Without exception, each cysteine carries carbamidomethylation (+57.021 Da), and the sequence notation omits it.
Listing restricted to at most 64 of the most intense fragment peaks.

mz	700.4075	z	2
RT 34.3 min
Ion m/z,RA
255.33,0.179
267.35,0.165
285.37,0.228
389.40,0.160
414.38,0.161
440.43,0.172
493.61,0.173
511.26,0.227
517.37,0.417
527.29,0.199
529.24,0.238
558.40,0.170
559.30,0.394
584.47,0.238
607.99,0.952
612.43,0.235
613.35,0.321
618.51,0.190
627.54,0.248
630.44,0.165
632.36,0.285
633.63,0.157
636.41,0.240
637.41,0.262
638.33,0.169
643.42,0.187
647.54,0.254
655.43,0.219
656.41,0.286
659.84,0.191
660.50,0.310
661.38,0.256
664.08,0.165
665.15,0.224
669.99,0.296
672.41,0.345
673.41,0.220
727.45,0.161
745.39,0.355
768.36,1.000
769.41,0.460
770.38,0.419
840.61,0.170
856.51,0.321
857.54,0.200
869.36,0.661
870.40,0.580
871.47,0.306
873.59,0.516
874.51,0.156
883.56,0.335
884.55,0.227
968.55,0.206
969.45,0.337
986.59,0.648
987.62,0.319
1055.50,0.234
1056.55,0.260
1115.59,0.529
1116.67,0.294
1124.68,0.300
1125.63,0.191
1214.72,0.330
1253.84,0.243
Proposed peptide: GKVEIQLDKIEK (almost certain)
Elemental formula: C62H110N16O20
Cleavages seen: 9 of 11
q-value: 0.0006
Stretches of unproven order: G1-K2, K9-I10
Explained peaks: 414.38 = b4, 517.37 = y4, 527.29 = b5, 558.40 = y9++, 607.99 = y10++, 632.36 = y5, 637.41 = b6-H2O, 655.43 = b6, 727.45 = y6-H2O, 745.39 = y6, 768.36 = b7, 769.41 = b7 iso1, 873.59 = y7, 874.51 = y7 iso1, 883.56 = b8, 884.55 = b8 iso1, 968.55 = y8-H2O, 986.59 = y8, 987.62 = y8 iso1, 1115.59 = y9, 1116.67 = y9 iso1, 1124.68 = b10, 1125.63 = b10 iso1, 1214.72 = y10, 1253.84 = b11

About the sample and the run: The analysed material came from Pseudomonas putida KT2440. Sample details: strain: KT2440; material: PHA granules; medium: M63 nitrogen-limited minimal medium with 15 mM sodium octanoate; time: 24 hours; extract: sucrose gradient granule isolation. Digest: trypsin. Setup: LTQ Orbitrap Velos, CID. MS2 resolution: low (0.5 m/z tolerance).